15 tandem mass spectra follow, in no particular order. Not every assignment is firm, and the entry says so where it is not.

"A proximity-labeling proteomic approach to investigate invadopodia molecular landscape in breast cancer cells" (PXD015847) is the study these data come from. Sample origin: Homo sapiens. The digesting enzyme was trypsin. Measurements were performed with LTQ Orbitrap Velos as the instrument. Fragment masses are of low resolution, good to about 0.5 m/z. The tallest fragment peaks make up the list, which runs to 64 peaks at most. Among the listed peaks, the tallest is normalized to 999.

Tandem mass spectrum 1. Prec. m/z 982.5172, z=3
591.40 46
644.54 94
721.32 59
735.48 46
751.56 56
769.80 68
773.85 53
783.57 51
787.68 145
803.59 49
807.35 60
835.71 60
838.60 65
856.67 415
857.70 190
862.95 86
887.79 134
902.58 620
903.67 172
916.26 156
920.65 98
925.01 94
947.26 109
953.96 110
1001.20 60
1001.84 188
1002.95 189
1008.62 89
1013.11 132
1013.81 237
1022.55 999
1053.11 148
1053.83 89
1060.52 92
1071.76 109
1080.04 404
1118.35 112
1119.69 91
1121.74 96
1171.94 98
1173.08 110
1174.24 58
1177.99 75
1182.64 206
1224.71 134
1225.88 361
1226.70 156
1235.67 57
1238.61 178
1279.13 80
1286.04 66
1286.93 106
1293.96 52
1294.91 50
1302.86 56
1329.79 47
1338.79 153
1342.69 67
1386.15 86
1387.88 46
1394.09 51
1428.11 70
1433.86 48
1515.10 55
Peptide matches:
  KFESQ(deam)DTVALLEAILDGIVDPVDSTLR, probability 50%
Peak labels: 591.40 is y5; 783.57 is y15-H2O++; 787.68 is y7; 856.67 is y16++; 902.58 is y8; 903.67 is y8 isotope; 1001.84 is y9; 1013.81 is b19-H2O++; 1022.55 is b19++; 1080.04 is b20++; 1171.94 is y11; 1235.67 is b23++; 1286.93 is y12; 1329.79 is b25++; 1433.86 is b13

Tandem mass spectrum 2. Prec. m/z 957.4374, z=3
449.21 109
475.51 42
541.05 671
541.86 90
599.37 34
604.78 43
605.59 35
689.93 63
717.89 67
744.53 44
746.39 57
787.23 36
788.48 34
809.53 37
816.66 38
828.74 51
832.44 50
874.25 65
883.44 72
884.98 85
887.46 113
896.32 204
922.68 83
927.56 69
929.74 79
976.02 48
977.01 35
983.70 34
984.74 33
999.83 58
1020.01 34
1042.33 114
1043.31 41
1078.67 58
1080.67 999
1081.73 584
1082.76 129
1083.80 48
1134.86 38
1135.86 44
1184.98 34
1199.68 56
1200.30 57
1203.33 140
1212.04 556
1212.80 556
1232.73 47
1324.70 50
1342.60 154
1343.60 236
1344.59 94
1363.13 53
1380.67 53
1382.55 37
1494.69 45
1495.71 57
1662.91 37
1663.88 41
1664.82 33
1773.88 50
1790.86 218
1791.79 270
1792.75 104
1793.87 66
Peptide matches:
  DFGEPGPSSGN(deam)GGGYGGPAQPPAAAQAAQQK, probability 65%
  DFGEPGPSSGNGGGYGGPAQ(deam)PPAAAQAAQQK, probability 15%
The fragments leave the site open.
Peak labels for the leading candidate: 449.21 is b4; 541.05 is y11++; 744.53 is y7; 874.25 is b9; 896.32 is b20++; 983.70 is y10; 1042.33 is y23++; 1080.67 is y11; 1081.73 is y11 isotope; 1134.86 is y25++; 1212.04 is y27++; 1380.67 is b15; 1494.69 is b17; 1662.91 is b19; 1663.88 is b19 isotope; 1790.86 is b20; 1791.79 is b20 isotope

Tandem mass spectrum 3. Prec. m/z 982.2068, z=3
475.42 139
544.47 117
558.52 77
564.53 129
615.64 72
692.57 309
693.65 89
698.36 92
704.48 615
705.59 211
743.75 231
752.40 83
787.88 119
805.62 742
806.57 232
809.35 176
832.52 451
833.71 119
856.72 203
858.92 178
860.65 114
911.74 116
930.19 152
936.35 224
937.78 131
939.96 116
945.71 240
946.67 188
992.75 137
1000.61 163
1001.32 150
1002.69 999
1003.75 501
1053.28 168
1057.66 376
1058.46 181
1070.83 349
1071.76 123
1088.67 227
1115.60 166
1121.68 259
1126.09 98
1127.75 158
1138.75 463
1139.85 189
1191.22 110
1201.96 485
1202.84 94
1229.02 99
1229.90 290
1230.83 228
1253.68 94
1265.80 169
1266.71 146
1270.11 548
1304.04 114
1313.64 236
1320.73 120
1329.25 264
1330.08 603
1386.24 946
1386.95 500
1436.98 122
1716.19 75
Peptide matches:
  (fo)-HLTLAQLPSVLTGSGLVNIGLQC(cam)QQLR, probability 70%
  HLT(fo)LAQLPSVLTGSGLVNIGLQC(cam)QQLR, probability 15%
The fragments leave the site open.
Peak labels for the leading candidate: 475.42 is b4-H2O; 544.47 is y4; 558.52 is y9++; 564.53 is b5; 615.64 is y10++; 692.57 is b6; 693.65 is b6 isotope; 704.48 is y5; 705.59 is y5 isotope; 743.75 is b15-H2O++; 805.62 is b7; 806.57 is b7 isotope; 809.35 is b16++; 832.52 is y6; 833.71 is y6 isotope; 858.92 is b17++; 945.71 is y7; 1000.61 is b20++; 1002.69 is y8; 1003.75 is y8 isotope; 1070.83 is y20++; 1088.67 is b10; 1191.22 is y22++; 1229.90 is y10; 1230.83 is y10 isotope; 1329.25 is b25++; 1386.24 is b26++; 1716.19 is b17

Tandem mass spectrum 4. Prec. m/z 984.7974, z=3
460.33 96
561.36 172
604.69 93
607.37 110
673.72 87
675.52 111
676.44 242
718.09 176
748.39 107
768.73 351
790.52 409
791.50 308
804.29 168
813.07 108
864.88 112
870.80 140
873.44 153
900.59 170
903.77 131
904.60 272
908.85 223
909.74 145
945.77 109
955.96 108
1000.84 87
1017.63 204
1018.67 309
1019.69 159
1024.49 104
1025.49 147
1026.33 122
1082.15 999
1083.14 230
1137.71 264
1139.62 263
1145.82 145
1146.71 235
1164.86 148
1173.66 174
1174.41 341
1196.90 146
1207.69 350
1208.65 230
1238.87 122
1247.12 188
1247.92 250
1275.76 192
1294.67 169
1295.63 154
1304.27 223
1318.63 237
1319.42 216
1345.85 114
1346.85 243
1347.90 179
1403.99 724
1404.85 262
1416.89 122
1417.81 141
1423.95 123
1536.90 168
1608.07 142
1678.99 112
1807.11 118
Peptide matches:
  SC(cam)VLFN(deam)C(cam)AALASQIAAEQNLDNDEGLK, probability 90%
Modifications: carbamidomethylation on C2, deamidation on N6 and carbamidomethylation on C7; Elemental formula: C123H198N34O46S2; Calculated monoisotopic mass: 2951.3641 Da; Precursor error: +2.1 ppm; Cleavages seen: 17 of 26
Peak labels: 460.33 is b4; 561.36 is y5; 607.37 is b5; 673.72 is y12++; 675.52 is y6; 768.73 is b14++; 790.52 is y7; 904.60 is b17++; 908.85 is y17++; 1000.84 is y19++; 1017.63 is y9; 1024.49 is b9; 1025.49 is b19++; 1082.15 is b20++; 1137.71 is b10; 1139.62 is b21++; 1145.82 is y10; 1164.86 is y22-H2O++; 1173.66 is y22++; 1196.90 is b22++; 1247.12 is y23++; 1318.63 is b24++; 1345.85 is y12; 1403.99 is b26++; 1416.89 is y13; 1423.95 is b13; 1536.90 is b14; 1608.07 is b15; 1678.99 is b16

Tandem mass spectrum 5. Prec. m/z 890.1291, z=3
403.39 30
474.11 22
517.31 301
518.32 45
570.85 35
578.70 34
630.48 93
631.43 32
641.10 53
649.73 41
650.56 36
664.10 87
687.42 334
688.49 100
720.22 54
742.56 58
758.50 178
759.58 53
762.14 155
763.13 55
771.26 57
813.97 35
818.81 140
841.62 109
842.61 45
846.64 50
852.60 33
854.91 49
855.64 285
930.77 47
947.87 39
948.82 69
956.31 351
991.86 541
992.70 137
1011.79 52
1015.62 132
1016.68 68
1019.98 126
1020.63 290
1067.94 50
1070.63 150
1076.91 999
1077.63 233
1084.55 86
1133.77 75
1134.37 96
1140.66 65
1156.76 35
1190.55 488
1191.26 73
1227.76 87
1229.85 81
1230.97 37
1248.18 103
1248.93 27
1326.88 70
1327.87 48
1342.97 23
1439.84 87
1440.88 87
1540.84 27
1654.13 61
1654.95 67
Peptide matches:
  (ac)-RVEESVVNQGWITLQEAGINLDR, probability 80%
Peak labels: 403.39 is y3; 517.31 is y4; 518.32 is y4 isotope; 570.85 is b10++; 630.48 is y5; 631.43 is y5 isotope; 664.10 is b11++; 687.42 is y6; 688.49 is y6 isotope; 742.56 is b6; 758.50 is y7; 759.58 is y7 isotope; 762.14 is b13-H2O++; 771.26 is b13++; 841.62 is b7; 842.61 is b7 isotope; 956.31 is b16++; 991.86 is b17++; 1015.62 is y9; 1016.68 is y9 isotope; 1019.98 is b18++; 1076.91 is b19++; 1133.77 is b20++; 1140.66 is b10; 1190.55 is b21++; 1229.85 is y11; 1230.97 is y11 isotope; 1439.84 is b12; 1440.88 is b12 isotope; 1540.84 is b13

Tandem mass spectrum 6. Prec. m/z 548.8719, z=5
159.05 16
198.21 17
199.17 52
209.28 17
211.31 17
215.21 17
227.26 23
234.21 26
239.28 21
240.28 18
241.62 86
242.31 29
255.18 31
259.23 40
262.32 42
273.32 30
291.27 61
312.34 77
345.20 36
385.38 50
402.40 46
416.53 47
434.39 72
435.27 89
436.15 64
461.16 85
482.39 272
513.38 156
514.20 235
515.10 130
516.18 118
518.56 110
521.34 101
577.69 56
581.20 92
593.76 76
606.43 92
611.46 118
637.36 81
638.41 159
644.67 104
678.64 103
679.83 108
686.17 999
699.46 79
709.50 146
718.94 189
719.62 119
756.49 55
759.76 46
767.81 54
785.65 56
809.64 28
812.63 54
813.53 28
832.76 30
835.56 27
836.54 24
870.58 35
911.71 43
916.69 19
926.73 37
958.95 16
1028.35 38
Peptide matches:
  FNDEH(cam)IPDSPFVVPVASLSDDARR, probability 10%
  FNDEHIPD(cam)SPFVVPVASLSDDARR, probability 10%
  FND(cam)EHIPDSPFVVPVASLSDDARR, probability 10%
  (cam)-FNDEHIPDSPFVVPVASLSDDARR, probability 5%
The fragments leave the site open.
Peak labels for the leading candidate: 234.21 is a2; 259.23 is y4++; 262.32 is b2; 402.40 is y3; 513.38 is b8++; 593.76 is y11++; 719.62 is b12-H2O++ or y6; 911.71 is b16++

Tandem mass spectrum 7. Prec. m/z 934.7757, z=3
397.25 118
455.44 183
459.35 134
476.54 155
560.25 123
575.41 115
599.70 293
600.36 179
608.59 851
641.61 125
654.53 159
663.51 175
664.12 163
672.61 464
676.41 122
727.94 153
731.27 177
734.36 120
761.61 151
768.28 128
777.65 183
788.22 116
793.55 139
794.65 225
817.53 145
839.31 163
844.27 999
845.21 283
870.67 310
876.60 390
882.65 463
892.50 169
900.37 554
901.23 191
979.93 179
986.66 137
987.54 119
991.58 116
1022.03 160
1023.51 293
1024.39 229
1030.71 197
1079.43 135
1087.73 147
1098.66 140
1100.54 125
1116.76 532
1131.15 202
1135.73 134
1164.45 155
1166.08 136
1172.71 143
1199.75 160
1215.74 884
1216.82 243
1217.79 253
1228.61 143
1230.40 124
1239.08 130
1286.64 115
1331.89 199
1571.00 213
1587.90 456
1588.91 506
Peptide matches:
  VLNSQSESSALTNQQPQNN(deam)GEVQNSK, probability 90%
Modifications: deamidation on N19; Elemental formula: C112H184N36O48; Calculated monoisotopic mass: 2801.3064 Da; Precursor error: -0.4 ppm; Cleavages seen: 13 of 25; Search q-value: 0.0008
Peak labels: 459.35 is y4-NH3; 476.54 is y4; 575.41 is y5; 608.59 is y11++; 672.61 is y12++; 761.61 is y7; 793.55 is y14++; 794.65 is b15++; 817.53 is a8; 844.27 is y15++; 876.60 is y8; 900.37 is y16++; 979.93 is y18++; 986.66 is b10-NH3; 1087.73 is y20++; 1098.66 is b11-H2O; 1116.76 is b11; 1131.15 is y21++; 1164.45 is b22++; 1199.75 is b12-H2O; 1215.74 is y11; 1216.82 is y11 isotope; 1217.79 is b12; 1331.89 is b13; 1587.90 is b15; 1588.91 is b15 isotope

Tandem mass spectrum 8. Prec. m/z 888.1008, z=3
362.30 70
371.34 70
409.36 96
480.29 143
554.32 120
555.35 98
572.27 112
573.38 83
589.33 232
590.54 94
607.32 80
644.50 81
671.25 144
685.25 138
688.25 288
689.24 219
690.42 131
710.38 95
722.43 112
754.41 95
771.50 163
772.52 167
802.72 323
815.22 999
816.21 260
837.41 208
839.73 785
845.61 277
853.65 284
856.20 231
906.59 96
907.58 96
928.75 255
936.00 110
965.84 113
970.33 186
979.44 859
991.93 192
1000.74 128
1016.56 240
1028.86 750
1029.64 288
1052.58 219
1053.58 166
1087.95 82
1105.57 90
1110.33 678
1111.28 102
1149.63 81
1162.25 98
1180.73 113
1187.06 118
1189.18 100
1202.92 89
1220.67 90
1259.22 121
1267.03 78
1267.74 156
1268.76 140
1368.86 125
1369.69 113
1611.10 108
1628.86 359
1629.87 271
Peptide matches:
  EEK(cam)YVTVQPYTSQSKDEIGFEK, probability 30%
  (cam)-EEKYVTVQPYTSQSKDEIGFEK, probability 25%
  EE(cam)KYVTVQPYTSQSKDEIGFEK, probability 20%
  E(cam)EKYVTVQPYTSQSKDEIGFEK, probability 10%
The fragments leave the site open.
Peak labels for the leading candidate: 480.29 is y4; 589.33 is b4-H2O; 607.32 is b4; 722.43 is y6; 815.22 is y14++; 837.41 is y7; 839.73 is b21+++; 906.59 is b7; 928.75 is y16++; 979.44 is y17++; 1016.56 is b8-H2O; 1028.86 is y18++; 1052.58 is y9; 1053.58 is y9 isotope; 1110.33 is y19++; 1180.73 is y10; 1202.92 is y20++; 1267.03 is y21++; 1267.74 is y11; 1268.76 is y11 isotope; 1368.86 is y12; 1369.69 is y12 isotope; 1628.86 is y14; 1629.87 is y14 isotope

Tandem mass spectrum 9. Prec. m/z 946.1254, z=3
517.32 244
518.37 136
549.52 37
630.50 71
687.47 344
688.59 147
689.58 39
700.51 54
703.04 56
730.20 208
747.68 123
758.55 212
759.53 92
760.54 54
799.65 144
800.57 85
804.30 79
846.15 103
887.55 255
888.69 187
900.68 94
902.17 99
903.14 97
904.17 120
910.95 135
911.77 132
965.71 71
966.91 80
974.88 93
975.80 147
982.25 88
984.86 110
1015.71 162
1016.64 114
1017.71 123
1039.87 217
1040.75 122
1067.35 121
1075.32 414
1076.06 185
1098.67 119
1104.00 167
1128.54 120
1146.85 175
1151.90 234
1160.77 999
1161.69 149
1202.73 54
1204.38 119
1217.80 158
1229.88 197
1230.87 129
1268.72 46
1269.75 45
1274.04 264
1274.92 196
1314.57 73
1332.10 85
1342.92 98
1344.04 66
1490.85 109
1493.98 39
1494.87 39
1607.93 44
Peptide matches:
  VREEEIEELDTLLSNFC(cam)ELSTPGGV, probability 65%
Peak labels: 517.32 is y6; 630.50 is y7; 1039.87 is b17++; 1104.00 is b18++; 1160.77 is b19++; 1204.38 is b20++; 1332.10 is b23++

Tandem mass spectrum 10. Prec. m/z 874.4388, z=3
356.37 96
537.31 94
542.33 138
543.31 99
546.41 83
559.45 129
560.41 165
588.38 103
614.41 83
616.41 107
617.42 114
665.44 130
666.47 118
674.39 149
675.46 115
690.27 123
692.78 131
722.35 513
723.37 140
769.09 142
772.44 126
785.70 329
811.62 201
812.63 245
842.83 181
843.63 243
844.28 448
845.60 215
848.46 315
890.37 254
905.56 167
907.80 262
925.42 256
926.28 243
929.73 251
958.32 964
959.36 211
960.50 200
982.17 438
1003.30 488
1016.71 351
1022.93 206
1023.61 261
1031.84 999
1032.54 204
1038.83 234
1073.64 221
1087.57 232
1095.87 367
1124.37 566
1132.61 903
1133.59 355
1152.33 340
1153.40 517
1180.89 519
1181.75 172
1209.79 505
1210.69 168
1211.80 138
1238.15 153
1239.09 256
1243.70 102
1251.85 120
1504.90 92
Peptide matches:
  GFLNQFTEDK(cam)PTLNFFYQQVK, probability 45%
  GFLNQFTED(cam)KPTLNFFYQQVK, probability 20%
The fragments leave the site open.
Peak labels for the leading candidate: 537.31 is y8++; 542.33 is b5-H2O; 560.41 is b5; 665.44 is y5; 690.27 is b6-NH3; 692.78 is y11++; 769.09 is y18+++; 785.70 is y12++; 812.63 is y6; 842.83 is y13++; 905.56 is b15++; 907.80 is y14++; 958.32 is y15++; 1031.84 is y16++; 1073.64 is y8; 1095.87 is y17++; 1124.37 is b18++; 1152.33 is y18++; 1238.15 is b20++

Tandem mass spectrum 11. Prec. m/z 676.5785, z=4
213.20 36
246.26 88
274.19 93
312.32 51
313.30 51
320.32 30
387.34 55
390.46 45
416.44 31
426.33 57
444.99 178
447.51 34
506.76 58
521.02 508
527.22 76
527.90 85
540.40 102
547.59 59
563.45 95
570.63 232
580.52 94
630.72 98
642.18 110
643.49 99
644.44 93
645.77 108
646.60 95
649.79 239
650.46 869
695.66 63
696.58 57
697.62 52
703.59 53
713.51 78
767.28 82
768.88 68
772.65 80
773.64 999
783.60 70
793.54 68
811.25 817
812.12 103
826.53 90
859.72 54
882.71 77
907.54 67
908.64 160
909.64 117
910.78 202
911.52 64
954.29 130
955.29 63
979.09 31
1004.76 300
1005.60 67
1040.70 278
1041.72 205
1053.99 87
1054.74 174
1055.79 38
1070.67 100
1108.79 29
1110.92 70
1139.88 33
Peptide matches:
  C(cam)ILPLVTSGDEEEEKDYK(cam)GPNPR, probability 20%
  C(cam)ILPLVTSGDEEEE(cam)KDYKGPNPR, probability 15%
  C(cam)ILPLVTSGDEEEEKD(cam)YKGPNPR, probability 15%
  C(cam)ILPLVTSGDEEEEK(cam)DYKGPNPR, probability 15%
The fragments leave the site open.
Peak labels for the leading candidate: 246.26 is a2; 274.19 is b2; 387.34 is b3; 444.99 is y7++; 540.40 is y5; 695.66 is y11++; 713.51 is b13-H2O++; 773.64 is b20+++; 908.64 is b16++; 910.78 is y15++; 954.29 is y16++; 1004.76 is y17++; 1053.99 is y18++

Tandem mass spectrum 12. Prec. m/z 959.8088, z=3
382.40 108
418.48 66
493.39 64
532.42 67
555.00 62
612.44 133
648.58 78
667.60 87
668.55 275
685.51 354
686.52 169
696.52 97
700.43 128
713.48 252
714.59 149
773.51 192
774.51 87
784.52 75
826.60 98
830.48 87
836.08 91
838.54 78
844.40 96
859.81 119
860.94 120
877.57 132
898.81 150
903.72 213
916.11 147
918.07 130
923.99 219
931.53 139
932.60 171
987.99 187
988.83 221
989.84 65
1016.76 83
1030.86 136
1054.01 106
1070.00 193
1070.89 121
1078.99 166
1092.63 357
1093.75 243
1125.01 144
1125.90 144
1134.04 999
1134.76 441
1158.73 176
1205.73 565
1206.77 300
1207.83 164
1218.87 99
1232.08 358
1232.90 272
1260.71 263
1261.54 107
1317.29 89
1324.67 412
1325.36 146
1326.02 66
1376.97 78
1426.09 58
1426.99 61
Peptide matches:
  GSIDREDGSLQGPIGNQHIYQPVGKPD, probability 90%
Modifications: none; Elemental formula: C123H193N37O43; Calculated monoisotopic mass: 2876.4053 Da; Precursor error: -0.3 ppm; Cleavages seen: 10 of 26; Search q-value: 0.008
Peak labels: 612.44 is y6; 713.48 is b14++; 773.51 is b7; 774.51 is b7 isotope; 830.48 is b8; 836.08 is y23+++; 860.94 is y16++; 903.72 is y8; 931.53 is b18++; 987.99 is b19++; 1016.76 is y9; 1070.00 is b20++; 1134.04 is b21++; 1158.73 is b11; 1232.08 is b23++; 1426.09 is b14; 1426.99 is b14 isotope

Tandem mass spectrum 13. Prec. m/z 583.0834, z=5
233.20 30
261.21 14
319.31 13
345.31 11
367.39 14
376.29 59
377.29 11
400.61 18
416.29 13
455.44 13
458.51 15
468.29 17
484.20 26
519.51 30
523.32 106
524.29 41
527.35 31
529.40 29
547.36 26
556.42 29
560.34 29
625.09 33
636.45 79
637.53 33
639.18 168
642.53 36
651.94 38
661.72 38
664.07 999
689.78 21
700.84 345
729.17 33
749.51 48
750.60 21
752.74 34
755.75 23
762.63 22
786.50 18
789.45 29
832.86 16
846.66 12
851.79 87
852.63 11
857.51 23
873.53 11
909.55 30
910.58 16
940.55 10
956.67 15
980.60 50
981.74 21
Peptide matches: no confident match

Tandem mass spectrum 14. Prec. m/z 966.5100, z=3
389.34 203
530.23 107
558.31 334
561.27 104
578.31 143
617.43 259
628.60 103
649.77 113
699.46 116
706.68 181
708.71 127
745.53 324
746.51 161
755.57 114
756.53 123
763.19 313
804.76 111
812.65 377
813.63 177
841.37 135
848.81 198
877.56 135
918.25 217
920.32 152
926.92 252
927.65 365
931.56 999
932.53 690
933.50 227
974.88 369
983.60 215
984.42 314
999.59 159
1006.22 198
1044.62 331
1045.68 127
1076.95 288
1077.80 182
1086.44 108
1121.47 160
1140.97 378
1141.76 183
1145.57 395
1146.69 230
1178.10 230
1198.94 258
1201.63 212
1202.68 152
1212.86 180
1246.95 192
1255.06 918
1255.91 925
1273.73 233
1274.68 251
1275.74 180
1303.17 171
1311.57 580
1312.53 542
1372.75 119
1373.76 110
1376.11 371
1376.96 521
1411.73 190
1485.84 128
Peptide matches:
  LAIIHC(cam)AGYSDPILVQ(deam)TLWQDIIEK, probability 60%
  LAIIHC(cam)AGYSDPILVQTLWQ(deam)DIIEK, probability 20%
The fragments leave the site open.
Peak labels for the leading candidate: 389.34 is y3; 617.43 is y5; 649.77 is b12++; 706.68 is b13++; 745.53 is y6; 746.51 is y6 isotope; 763.19 is b14++; 812.65 is b15++; 927.65 is b17++; 931.56 is y7; 932.53 is y7 isotope; 984.42 is b18++; 999.59 is b9; 1044.62 is y8; 1045.68 is y8 isotope; 1140.97 is b20++; 1145.57 is y9; 1146.69 is y9 isotope; 1198.94 is b21++; 1201.63 is b11; 1202.68 is b11 isotope; 1255.06 is b22++; 1274.68 is y10; 1275.74 is y10 isotope; 1311.57 is b23++; 1373.76 is y11; 1376.11 is b24++; 1411.73 is b13

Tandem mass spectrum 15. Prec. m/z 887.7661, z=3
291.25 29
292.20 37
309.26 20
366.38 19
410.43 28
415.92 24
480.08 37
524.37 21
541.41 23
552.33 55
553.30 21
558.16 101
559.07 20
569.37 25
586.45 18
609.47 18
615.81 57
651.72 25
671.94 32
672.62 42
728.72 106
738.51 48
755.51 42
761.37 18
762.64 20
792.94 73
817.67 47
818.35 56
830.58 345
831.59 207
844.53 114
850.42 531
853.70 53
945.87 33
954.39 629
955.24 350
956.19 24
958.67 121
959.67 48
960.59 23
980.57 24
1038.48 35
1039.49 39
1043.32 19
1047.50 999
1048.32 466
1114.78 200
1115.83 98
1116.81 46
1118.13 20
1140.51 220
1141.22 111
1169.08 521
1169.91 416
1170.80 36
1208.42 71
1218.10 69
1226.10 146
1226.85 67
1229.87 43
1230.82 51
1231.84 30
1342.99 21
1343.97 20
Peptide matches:
  NPNGWWYC(cam)QILDGVKPFKGWVP, probability 90%
Modifications: carbamidomethylation on C8; Elemental formula: C128H177N31O30S; Calculated monoisotopic mass: 2660.2998 Da; Precursor error: -8.8 ppm; Cleavages seen: 12 of 21; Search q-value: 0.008
Peak labels: 415.92 is y7++; 552.33 is b5-NH3; 553.30 is b5-NH3 isotope; 558.16 is y10++; 586.45 is y5; 671.94 is y12++; 728.72 is y13++; 755.51 is b6; 830.58 is y7; 831.59 is y7 isotope; 954.39 is y16++; 958.67 is y8; 959.67 is y8 isotope; 1047.50 is y17++; 1114.78 is y10; 1115.83 is y10 isotope; 1140.51 is y18++; 1169.08 is y19++; 1226.10 is y20++; 1229.87 is y11; 1342.99 is y12; 1343.97 is y12 isotope